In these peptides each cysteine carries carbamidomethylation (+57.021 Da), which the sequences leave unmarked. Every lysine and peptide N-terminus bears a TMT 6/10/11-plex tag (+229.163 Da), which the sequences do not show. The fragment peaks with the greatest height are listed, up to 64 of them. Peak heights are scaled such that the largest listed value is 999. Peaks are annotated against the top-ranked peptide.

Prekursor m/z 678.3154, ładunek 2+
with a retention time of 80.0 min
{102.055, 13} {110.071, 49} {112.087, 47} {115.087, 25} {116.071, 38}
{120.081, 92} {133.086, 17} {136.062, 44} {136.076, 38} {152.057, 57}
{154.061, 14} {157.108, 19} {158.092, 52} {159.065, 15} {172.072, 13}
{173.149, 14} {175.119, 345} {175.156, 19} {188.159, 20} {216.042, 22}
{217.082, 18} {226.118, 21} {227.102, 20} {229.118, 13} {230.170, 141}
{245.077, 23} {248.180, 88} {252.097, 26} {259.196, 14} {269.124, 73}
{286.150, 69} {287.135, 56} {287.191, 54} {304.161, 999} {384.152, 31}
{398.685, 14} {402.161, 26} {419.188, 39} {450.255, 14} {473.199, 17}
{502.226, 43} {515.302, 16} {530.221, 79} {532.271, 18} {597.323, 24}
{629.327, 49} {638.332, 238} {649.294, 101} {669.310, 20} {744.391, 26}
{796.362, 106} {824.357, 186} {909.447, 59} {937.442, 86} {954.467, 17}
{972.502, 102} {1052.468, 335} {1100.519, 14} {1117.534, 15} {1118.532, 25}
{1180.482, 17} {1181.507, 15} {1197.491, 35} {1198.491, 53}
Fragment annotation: y(1) = 175.119; y(2) = 304.161; y(3) = 419.188; y(4) = 532.271; b(1) = 287.191; b(2) = 530.221; b(4) = 824.357; b(5) = 937.442; b(6) = 1052.468; b(7) = 1181.507; y(1)-H2O = 157.108; y(1)-NH3 = 158.092; y(2)-H2O = 286.150; y(2)-NH3 = 287.135; y(3)-NH3 = 402.161; a(1) = 259.196; a(2) = 502.226; a(3) = 649.294; a(4) = 796.362; a(5) = 909.447; precursor-H3PO4++ = 629.327; precursor-H2O++ = 669.310; DE-CO internal = 217.082; LD internal = 229.118; DE internal = 245.077; Imm-E = 102.055; Imm-R-NH3 = 112.087; Imm-F = 120.081; Imm-Y = 136.076; Imm-Y(ph) = 216.042; tag ion = 230.170
Interpretation: GY[Phospho]FFLDER
Match confidence: very strong, 99%
Mods: phosphorylation on Y2
Precursor mass error: +0.1 ppm
Bond coverage: 6 of 7
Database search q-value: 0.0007
Protein: PDZ and LIM domain protein 4 (PDLIM4, P50479)
Protein positions: 292-299
Precursor neutral mass: 1354.616 Da

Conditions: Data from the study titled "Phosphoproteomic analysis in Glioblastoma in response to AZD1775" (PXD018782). Source organism: Homo sapiens. Recorded for this sample: strain: patient-derived xenograft line GBM84; material: glioblastoma xenograft tumour tissue; health: glioblastoma; method: TMT6plex labelling. Enzyme used for proteolysis: trypsin. Method used for fragmentation: HCD.